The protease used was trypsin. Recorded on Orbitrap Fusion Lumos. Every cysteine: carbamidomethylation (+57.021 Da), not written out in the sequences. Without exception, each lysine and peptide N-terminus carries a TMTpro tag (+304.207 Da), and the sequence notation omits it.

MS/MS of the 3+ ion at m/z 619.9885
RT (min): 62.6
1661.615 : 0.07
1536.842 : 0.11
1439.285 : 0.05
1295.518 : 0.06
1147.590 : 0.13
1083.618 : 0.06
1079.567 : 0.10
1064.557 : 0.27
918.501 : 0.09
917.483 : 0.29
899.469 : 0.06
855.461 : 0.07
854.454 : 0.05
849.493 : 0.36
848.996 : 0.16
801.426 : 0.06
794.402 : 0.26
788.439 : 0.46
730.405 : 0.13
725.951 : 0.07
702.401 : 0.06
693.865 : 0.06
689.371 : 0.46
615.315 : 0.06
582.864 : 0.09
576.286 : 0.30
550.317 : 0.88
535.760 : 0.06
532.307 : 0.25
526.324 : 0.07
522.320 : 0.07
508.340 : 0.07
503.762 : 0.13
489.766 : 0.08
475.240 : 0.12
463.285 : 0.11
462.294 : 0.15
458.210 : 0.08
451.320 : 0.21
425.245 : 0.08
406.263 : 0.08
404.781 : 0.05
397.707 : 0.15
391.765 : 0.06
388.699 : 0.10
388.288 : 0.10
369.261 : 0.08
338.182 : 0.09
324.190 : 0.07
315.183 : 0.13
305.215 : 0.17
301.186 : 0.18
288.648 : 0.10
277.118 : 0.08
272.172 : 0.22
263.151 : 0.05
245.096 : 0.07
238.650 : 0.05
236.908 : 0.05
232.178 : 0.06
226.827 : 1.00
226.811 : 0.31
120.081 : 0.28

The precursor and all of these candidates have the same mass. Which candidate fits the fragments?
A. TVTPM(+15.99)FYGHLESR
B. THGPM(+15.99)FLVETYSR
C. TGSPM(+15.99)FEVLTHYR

C. How many b and y ions does each candidate match? 1 for A, 1 for B and 12 for C.

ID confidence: 0.99
Ion assignments: 120.081 (Imm-F); 245.096 (PM(+15.99) internal); 277.118 (FE internal); 288.648 (y4++); 305.215 (whole tag); 338.182 (y2); 406.263 (b1); 458.210 (y3-NH3); 463.285 (b2); 475.240 (y3); 522.320 (a3); 532.307 (b3-H2O); 550.317 (b3); 576.286 (y4); 689.371 (y5); 730.405 (b5-CH4SO); 788.439 (y6); 794.402 (b5); 899.469 (y7-H2O); 917.483 (y7); 1064.557 (y8); 1147.590 (y9-CH4SO)